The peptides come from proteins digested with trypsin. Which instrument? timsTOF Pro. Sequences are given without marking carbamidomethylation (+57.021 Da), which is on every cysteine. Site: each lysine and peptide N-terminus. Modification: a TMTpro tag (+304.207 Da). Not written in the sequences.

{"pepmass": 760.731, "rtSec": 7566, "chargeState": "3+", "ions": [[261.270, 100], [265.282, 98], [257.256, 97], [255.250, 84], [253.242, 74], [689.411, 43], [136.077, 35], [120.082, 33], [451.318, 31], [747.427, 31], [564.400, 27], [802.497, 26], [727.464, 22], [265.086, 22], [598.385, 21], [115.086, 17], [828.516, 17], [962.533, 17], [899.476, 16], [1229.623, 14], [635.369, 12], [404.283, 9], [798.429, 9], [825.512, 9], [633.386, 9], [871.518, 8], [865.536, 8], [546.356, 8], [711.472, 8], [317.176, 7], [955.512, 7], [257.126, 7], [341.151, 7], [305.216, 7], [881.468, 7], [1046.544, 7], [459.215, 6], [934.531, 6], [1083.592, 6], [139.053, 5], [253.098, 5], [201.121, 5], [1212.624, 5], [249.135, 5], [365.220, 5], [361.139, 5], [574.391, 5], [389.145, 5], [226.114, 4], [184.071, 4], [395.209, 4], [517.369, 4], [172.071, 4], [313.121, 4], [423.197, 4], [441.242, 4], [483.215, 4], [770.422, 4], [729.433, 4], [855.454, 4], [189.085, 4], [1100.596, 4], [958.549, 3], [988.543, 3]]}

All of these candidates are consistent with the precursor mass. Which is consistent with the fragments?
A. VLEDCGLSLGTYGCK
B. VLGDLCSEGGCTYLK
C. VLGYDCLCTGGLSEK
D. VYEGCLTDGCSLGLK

The answer is B. Matched ions (b and y): 3 for A, 11 for B, 4 for C and 3 for D.

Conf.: 0.99
Ions assigned: y1 at 451.318, y2 at 564.400, y3 at 727.464, y4 at 828.516, y5 at 988.543, b1 at 404.283, b2 at 517.369, b3 at 574.391, b4 at 689.411, b5 at 802.497, b6 at 962.533, a6 at 934.531, internal DLC at 389.145, imm Y at 136.077, tag ion at 305.216